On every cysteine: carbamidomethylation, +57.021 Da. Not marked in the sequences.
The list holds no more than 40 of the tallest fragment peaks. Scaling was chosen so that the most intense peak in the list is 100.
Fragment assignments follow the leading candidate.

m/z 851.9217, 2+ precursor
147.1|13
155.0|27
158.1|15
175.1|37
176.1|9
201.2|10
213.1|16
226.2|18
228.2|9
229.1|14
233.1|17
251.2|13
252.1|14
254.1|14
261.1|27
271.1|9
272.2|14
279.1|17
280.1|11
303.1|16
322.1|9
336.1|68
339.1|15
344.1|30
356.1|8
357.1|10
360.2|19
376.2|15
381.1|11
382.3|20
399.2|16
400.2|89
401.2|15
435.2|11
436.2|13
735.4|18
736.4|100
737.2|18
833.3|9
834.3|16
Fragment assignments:
* 147.1 = y1
* 226.2 = b2
* 228.2 = y2-H2O
* 229.1 = y2-NH3
* 303.1 = y3
* 339.1 = b3-H2O
* 357.1 = b3
* 382.3 = y4-H2O
* 400.2 = y4
* 401.2 = y4 13C
Match: KPMDPYVVEEDPGVK, probability 90%
Mods: none
Calculated monoisotopic mass: 1701.8284 Da
Precursor error: +0.3 ppm
Explained intensity: 27%
Species: Escherichia coli
Precursor neutral mass: 1701.829 Da
Order not fixed by the main ion series: K1-P2, D4-D11, G13-V14

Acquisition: The analysed material came from Escherichia coli. The study compares the proteome of an ancestral methanol-dependent Escherichia coli strain (BW25113 ΔfrmA ΔtpiA expressing mdh, hps and phi) grown on methanol plus pyruvate with that of an evolved synthetic methylotroph grown on methanol alone. Five biological replicate cultures per strain were harvested at mid-exponential phase and analysed by label-free proteomics. The sample: material: cells. Proteins were cut into peptides with trypsin. The mass spectrometer was Orbitrap Fusion Lumos. Expect fragment mass errors of up to 0.5 m/z.